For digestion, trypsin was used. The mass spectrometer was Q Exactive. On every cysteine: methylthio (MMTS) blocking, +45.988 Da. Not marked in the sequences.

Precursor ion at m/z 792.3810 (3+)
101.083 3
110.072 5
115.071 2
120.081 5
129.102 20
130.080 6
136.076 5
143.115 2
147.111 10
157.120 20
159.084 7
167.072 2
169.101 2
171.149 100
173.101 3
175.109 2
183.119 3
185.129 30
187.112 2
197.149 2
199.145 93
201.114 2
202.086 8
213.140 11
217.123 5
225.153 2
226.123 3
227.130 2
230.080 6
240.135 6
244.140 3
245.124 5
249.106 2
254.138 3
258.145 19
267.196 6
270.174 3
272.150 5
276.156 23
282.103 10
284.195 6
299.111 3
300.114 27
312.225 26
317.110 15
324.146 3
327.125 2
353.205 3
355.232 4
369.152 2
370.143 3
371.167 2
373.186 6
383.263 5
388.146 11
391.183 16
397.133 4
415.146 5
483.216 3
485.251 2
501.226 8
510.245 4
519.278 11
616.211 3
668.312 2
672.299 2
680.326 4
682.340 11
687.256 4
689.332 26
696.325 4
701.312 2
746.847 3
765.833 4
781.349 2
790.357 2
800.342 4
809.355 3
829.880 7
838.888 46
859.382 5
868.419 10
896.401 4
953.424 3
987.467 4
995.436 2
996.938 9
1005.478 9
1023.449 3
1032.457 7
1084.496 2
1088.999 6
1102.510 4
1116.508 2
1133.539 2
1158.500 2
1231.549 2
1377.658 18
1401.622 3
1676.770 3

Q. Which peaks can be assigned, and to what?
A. {"a2": 171.15, "b2": 199.15, "y13²⁺": 838.89, "internal LA": 185.13, "b3": 312.23, "y10²⁺": 689.33, "y2": 276.16, "y1-H2O": 129.10, "y2-H2O": 258.15, "y10": 1377.66, "y3": 391.18, "internal SND": 317.11, "internal ASND": 388.15, "y5": 682.34, "y4": 519.28, "y1": 147.11, "y6": 868.42, "y7": 1005.48, "y16²⁺": 996.94, "y17²⁺": 1032.46, "y13-H2O²⁺": 829.88, "y18²⁺": 1089.00, "internal PFQ": 373.19, "internal VLA": 284.20, "internal DPSD": 415.15, "imm F": 120.08, "imm H": 110.07, "internal PFQHWY": 859.38, "b4": 383.26, "imm Y": 136.08, "internal PFQHW": 696.33, "y14²⁺": 896.40, "y7-H2O": 987.47, "y10-H2O²⁺": 680.33, "internal PFQH": 510.25, "internal HW": 324.15, "y13": 1676.77, "y15²⁺": 953.42, "y11²⁺": 746.85, "y17-H2O²⁺": 1023.45, "internal PSDPFQ": 672.30, "y12²⁺": 790.36, "y8": 1133.54, "y12-H2O²⁺": 781.35, "y8-NH3": 1116.51}

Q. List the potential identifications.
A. VVLASNDPSDPFQHWYKDEK (prob. 99%)

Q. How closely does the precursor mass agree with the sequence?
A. The theoretical value, m/z 792.3816, yields a relative error of -0.8 ppm.

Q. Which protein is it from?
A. Hydroxyproline-rich glycoprotein family protein (KY290_000570, A0ABQ7WJP3), residues 183 to 202; it is shared, with other genes numbering 1.

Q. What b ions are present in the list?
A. b2, b3 and b4.

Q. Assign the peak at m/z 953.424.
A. Assignment for m/z 953.424: y15²⁺, i.e. the last 15 residues (NDPSDPFQHWYKDEK), charge 2+.